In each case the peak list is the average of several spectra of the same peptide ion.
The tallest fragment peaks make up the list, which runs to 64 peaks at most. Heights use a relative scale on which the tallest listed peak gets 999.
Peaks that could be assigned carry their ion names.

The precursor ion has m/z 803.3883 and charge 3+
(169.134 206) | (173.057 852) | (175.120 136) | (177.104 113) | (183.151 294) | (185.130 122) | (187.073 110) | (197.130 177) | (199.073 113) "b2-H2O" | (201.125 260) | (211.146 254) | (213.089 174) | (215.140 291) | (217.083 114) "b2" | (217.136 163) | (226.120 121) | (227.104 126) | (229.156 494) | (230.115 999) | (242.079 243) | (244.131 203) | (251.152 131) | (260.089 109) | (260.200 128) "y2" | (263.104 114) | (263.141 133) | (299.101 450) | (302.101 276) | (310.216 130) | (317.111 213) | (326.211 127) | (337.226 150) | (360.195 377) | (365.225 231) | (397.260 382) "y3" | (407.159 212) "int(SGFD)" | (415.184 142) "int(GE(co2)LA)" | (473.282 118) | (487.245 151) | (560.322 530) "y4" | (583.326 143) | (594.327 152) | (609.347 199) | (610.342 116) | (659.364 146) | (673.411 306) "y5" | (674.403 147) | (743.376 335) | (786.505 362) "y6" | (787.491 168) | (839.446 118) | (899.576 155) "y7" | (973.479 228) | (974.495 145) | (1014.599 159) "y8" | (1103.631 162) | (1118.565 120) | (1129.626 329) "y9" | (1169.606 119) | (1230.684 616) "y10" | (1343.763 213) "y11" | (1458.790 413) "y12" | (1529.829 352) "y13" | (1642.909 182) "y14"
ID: ESGFDGE(co2)LADLTDDILIYHLK
Certainty: 0.95
Formula: C107H162N24O39
Calculated monoisotopic mass: 2407.1431 Da
Share of listed intensity explained: 31%
Protein match: Protein YihD (yihD, P0ADP9)
Residues: 35-55
Order not fixed by the main ion series: E1-S2, G3-E7, L20-K21

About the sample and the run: Taxon: Escherichia coli. The fragmentation method was HCD.